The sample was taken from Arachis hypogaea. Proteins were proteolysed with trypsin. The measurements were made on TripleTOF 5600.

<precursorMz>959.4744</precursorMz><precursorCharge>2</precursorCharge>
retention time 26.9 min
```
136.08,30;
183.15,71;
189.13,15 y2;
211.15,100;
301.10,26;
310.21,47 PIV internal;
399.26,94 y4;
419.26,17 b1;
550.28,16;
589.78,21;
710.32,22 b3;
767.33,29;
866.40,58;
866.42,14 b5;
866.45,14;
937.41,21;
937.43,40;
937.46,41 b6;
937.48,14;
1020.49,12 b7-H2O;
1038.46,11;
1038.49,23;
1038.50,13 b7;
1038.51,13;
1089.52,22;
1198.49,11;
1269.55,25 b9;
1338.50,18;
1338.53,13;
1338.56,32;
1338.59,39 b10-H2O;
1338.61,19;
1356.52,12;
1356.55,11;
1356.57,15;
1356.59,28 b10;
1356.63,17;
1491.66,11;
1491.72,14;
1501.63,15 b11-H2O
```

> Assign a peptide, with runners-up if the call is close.
(itraq8)-NMC(cam)GVATC(cam)ASYPIVA
Conf.: 99%

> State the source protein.
Thiol protease aleurain-like (Ahy_A03g013804, A0A445DW87), residues 349 to 363 (not unique: other genes encoding it, 1).

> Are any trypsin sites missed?
It has none.

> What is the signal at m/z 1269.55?
The peak at m/z 1269.55 belongs to b9, i.e. the first 9 residues (NMCGVATCA), charge 1+.

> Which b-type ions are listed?
b1, b3, b5, b6, b7, b9 and b10.